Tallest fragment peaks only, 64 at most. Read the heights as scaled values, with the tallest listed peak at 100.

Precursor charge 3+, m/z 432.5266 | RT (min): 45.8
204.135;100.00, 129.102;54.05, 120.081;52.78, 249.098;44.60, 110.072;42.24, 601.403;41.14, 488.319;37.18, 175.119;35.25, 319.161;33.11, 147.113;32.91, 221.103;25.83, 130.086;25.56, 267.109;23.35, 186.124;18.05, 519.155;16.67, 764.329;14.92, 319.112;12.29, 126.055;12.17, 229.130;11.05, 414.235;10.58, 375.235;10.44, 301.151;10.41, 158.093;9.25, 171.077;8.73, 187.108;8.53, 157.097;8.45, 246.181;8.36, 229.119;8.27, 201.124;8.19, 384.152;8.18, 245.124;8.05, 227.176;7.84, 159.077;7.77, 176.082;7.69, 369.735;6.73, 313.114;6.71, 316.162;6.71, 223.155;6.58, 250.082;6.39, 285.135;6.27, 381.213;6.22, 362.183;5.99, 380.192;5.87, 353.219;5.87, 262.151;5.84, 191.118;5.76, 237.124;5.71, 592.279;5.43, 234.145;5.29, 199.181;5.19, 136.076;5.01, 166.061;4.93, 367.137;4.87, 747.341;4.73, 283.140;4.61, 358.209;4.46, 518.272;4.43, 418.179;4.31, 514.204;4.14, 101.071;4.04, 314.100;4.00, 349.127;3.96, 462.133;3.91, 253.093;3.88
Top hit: QSDAFNDHFSK
Conf.: confident
Runners-up: none
Modifications: none
Protein match: Signal transduction protein TRAP (traP, Q7A2Q4)
Protein positions: 131-141
Stretches of unproven order: Q1-F5, N6-D7
Assigned peaks:
101.07  a1
110.07  Imm-H
120.08  Imm-F
129.10  y1-H2O
130.09  y1-NH3
147.11  y1
234.15  y2
313.11  b3-H2O
314.10  b3-NH3
367.14  int(NDH)
381.21  y3
384.15  b4-H2O
514.20  int(FNDH)
518.27  y4
747.34  y6

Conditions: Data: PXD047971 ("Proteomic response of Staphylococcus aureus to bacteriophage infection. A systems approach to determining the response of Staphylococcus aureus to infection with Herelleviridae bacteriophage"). Taxonomy: Staphylococcus aureus. Peptides were generated by digestion with trypsin. The mass spectrometer was Q Exactive HF.